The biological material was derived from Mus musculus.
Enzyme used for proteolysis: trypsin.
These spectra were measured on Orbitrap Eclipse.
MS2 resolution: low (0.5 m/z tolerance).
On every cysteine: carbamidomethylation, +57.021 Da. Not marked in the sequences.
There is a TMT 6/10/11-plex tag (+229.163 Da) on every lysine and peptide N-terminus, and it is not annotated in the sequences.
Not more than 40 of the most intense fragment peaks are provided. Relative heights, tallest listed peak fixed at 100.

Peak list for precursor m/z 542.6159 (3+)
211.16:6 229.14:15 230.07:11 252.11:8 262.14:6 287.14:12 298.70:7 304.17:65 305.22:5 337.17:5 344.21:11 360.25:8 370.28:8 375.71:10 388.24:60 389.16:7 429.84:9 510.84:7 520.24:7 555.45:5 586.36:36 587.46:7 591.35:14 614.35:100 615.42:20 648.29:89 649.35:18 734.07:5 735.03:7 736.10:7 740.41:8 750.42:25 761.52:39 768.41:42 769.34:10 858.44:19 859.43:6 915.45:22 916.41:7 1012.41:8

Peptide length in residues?
14 amino acid residues.

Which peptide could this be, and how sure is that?
GTPEPGPLGATDER
Chance of being right: 99%

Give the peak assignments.
* 614.35 = b4
* 648.29 = y6
* 304.17 = y2
* 388.24 = b2
* 768.41 = b6
* 761.52 = y7
* 586.36 = a4
* 750.42 = b6-H2O
* 915.45 = y9
* 615.42 = b4 isotope
* 858.44 = y8
* 649.35 = y6 isotope
* 591.35 = y5
* 287.14 = b1
* 769.34 = b6 isotope
* 429.84 = y8++
* 1012.41 = y10
* 360.25 = a2
* 740.41 = a6
* 370.28 = b2-H2O
* 520.24 = y4
* 916.41 = y9 isotope
* 389.16 = b2 isotope
* 859.43 = y8 isotope